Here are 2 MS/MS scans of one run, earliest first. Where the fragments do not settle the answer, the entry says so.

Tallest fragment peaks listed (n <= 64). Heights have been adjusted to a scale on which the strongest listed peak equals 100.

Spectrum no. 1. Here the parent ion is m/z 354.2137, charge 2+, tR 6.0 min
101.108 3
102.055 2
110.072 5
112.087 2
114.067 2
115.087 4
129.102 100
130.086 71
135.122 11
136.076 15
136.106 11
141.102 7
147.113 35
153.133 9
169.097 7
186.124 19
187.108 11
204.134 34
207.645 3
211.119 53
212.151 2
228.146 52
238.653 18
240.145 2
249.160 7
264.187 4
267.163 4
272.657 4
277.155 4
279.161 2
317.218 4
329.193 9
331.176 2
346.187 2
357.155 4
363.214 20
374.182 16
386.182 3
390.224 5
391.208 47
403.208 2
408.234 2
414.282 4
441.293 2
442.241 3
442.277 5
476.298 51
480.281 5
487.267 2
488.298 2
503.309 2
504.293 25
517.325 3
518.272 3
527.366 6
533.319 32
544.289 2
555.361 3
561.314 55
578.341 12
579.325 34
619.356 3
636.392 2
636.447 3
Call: no confident match

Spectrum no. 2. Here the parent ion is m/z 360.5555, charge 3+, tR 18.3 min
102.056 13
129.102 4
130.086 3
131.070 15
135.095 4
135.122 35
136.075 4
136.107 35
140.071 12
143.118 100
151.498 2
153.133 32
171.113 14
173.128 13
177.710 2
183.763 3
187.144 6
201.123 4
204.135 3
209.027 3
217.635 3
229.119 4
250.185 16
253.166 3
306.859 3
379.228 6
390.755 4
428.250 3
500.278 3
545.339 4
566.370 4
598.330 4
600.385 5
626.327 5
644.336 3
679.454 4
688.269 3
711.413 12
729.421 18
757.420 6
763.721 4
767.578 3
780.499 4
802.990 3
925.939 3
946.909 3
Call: no reliable match

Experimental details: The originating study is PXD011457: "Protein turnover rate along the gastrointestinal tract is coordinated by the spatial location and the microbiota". Origin (species): Mus musculus. The study measures protein turnover and expression of intestinal epithelial cell proteins in mice by in vivo stable isotope labelling over time. Five intestinal segments are compared, and germ-free mice are compared with conventionally raised mice. The sample: treatment: germ-free. Digestion: trypsin. The method of fragmentation was HCD.